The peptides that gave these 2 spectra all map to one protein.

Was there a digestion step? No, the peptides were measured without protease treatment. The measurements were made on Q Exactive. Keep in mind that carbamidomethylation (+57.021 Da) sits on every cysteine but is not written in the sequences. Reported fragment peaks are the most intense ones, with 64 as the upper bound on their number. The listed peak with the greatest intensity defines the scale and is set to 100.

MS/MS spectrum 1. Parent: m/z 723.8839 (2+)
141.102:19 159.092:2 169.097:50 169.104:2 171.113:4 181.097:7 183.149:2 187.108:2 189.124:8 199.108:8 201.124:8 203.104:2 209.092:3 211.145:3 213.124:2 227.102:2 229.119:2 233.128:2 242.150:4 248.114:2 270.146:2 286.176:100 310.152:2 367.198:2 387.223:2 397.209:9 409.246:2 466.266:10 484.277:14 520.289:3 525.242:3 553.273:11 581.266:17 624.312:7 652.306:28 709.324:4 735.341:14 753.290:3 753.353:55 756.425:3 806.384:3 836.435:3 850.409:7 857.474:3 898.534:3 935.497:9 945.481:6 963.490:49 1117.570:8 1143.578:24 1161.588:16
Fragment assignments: {"y2 +AV": 189.124, "y3 +P": 286.176, "y4 +T": 387.223, "y5 +P": 484.277, "b2 +DL": 229.119, "b5 +SQH": 581.266, "b6 +A": 652.306, "b7 +T": 753.353, "b8 +P": 850.409, "b9 +L": 963.490, "b11 +PT": 1161.588, "y2-18": 171.113, "y5-18": 466.266, "b7-18": 735.341, "b9-18": 945.481, "b11-18": 1143.578, "a2": 201.124, "a5": 553.273, "a6": 624.312, "a9": 935.497, "internal PA-28": 141.102, "internal PA": 169.097, "internal TP-18": 181.097, "internal PL-28": 183.149, "internal TP": 199.108, "internal PL": 211.145, "internal ATP": 270.146, "internal HAT": 310.152, "internal PTPA": 367.198, "internal TPLP": 409.246}
Call: DLSQHATPLPTPAV
Confidence in the match: 99%
Close rivals: none

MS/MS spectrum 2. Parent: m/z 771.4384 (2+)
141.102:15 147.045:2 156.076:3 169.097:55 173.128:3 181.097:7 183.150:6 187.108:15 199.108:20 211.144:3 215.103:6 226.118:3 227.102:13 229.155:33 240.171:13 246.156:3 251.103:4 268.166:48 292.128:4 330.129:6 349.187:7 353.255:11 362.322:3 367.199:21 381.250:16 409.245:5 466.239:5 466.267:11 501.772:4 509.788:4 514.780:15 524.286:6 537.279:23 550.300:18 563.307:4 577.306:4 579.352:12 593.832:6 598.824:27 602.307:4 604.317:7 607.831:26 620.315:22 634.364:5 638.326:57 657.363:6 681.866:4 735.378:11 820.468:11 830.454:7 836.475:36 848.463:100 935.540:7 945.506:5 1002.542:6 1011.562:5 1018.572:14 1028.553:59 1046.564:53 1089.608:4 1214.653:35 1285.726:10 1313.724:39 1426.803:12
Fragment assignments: {"y2 +LP": 229.155, "b4": 466.239, "b5 +A": 537.279, "b6 +T": 638.326, "b7 +P": 735.378, "b8 +L": 848.463, "b10 +PT": 1046.564, "b12 +PA": 1214.653, "b12^2": 607.831, "b13 +V": 1313.724, "b13^2": 657.363, "b14 +L": 1426.803, "y2-18": 211.144, "y4-18": 381.250, "y6-18": 579.352, "b6-18": 620.315, "b8-18": 830.454, "b10-18": 1028.553, "b10-18^2": 514.780, "b11-18^2": 563.307, "b12-18^2": 598.824, "a2": 173.128, "a8": 820.468, "a10": 1018.572, "a13": 1285.726, "internal PA-28": 141.102, "internal PA": 169.097, "internal TP-18": 181.097, "internal TP": 199.108, "internal PAV": 268.166, "internal PTPA": 367.199, "internal TPLP": 409.245, "internal PTPAV": 466.267}
Call: LSQHATPLPTPAVLP
Confidence in the match: 99%
Close rivals: none

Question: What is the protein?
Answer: Target of Myb1 membrane trafficking protein (Tom1, O88746, Mus musculus).

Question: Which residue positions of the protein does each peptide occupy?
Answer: DLSQHATPLPTPAV (190-203), LSQHATPLPTPAVLP (191-205).

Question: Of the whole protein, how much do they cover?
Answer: 3% coverage, from 16 of 492 residues.